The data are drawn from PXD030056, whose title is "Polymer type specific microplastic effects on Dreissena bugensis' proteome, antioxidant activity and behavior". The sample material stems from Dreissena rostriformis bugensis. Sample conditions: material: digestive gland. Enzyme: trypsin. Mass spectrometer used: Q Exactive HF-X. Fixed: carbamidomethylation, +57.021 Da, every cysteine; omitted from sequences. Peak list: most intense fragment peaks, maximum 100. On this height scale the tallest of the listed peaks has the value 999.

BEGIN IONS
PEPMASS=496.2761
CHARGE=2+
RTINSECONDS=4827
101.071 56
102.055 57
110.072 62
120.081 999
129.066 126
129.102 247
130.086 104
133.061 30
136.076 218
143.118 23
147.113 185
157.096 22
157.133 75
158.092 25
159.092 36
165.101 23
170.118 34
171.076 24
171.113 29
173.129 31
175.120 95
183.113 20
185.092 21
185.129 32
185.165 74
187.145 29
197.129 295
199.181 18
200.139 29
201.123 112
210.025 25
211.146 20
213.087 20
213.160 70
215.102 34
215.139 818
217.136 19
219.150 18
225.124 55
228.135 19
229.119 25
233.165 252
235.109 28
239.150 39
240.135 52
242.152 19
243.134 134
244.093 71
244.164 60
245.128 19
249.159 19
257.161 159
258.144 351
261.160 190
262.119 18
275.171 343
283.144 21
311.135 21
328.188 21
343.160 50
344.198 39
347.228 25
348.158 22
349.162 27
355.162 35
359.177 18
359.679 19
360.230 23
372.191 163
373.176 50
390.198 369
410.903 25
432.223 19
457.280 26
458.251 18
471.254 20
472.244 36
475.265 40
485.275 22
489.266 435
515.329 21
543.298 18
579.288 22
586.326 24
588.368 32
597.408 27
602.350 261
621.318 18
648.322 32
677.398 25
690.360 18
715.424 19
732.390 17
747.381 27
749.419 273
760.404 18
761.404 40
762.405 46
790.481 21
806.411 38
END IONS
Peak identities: 101.071 [Q immonium] | 102.055 [a(1)] | 120.081 [F immonium] | 129.102 [y(1)-H2O] | 130.086 [y(1)-NH3] | 147.113 [y(1)] | 185.165 [internal LV-CO] | 213.160 [internal LV] | 215.102 [internal VD] | 215.139 [a(2)] | 225.124 [b(2)-H2O] | 233.165 [internal IF-CO] | 243.134 [b(2)] | 244.093 [internal DQ] | 257.161 [y(2)-H2O] | 258.144 [y(2)-NH3] | 261.160 [internal IF] | 275.171 [y(2)] | 328.188 [internal LVD] | 343.160 [internal VDQ] | 360.230 [internal FLV] | 372.191 [b(3)-H2O] | 390.198 [b(3)] | 471.254 [y(4)-H2O] | 472.244 [y(4)-NH3] | 485.275 [b(4)-H2O] | 489.266 [y(4)] | 602.350 [b(5)] | 732.390 [y(6)-NH3] | 749.419 [y(6)]
Candidates:
#1 EIFLVDQK, probability 99%
Modifications: none; Chemical formula: C46H74N10O14; Calculated mass: 990.5386 Da; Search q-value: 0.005; Protein match: Glutathione peroxidase (DPMN_032322, A0A9D4RHV2); Measured neutral mass: 990.538 Da; Termini: one end was not made by the enzyme